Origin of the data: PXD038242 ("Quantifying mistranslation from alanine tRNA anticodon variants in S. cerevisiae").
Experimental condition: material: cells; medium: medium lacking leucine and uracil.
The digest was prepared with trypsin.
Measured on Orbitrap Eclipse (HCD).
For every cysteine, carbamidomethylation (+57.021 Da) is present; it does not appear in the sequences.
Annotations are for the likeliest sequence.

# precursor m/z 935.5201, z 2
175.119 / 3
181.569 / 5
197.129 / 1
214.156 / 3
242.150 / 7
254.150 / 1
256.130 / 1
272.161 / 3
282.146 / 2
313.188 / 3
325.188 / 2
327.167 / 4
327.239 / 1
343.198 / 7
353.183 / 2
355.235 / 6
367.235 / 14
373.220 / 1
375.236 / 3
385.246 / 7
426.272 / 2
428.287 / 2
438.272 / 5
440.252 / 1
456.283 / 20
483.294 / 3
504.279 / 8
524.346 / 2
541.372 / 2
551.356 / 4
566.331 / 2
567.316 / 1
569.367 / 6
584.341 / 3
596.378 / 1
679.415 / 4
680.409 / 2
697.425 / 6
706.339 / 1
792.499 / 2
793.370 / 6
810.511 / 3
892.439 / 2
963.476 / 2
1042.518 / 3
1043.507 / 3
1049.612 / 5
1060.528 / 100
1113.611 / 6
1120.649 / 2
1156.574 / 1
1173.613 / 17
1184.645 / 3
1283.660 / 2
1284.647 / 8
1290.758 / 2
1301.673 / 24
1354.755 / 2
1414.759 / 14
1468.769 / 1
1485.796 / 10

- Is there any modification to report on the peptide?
  Yes. To report: acetylation on K3.

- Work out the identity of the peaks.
  y1 175.119; b2-H2O 197.129; K[Acetyl]A-CO internal 214.156; K[Acetyl]A internal 242.150; TK[Acetyl]-H2O internal 254.150; TK[Acetyl] internal 272.161; AIQ internal 313.188; TK[Acetyl]A-H2O internal 325.188; TK[Acetyl]A internal 343.198; K[Acetyl]AI internal 355.235; b3-H2O 367.235; y3 375.236; b3 385.246; AIQI internal 426.272; a4 428.287; b4-H2O 438.272; b4 456.283; K[Acetyl]AIQ internal 483.294; y4 504.279; a5 541.372; b5-H2O 551.356; b5 569.367; b6-H2O 679.415; b6 697.425; y6 706.339; b7-H2O 792.499; y7 793.370; b7 810.511; y8 892.439; y9 963.476; y10-H2O 1042.518; y10-NH3 1043.507; y10 1060.528; y11 1173.613; y12-H2O 1283.660; y12-NH3 1284.647; y12 1301.673; y13 1414.759; y14-NH3 1468.769; y14 1485.796

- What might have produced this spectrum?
  LTK[Acetyl]AIQIPAVSSDESLR (near certain, 99%)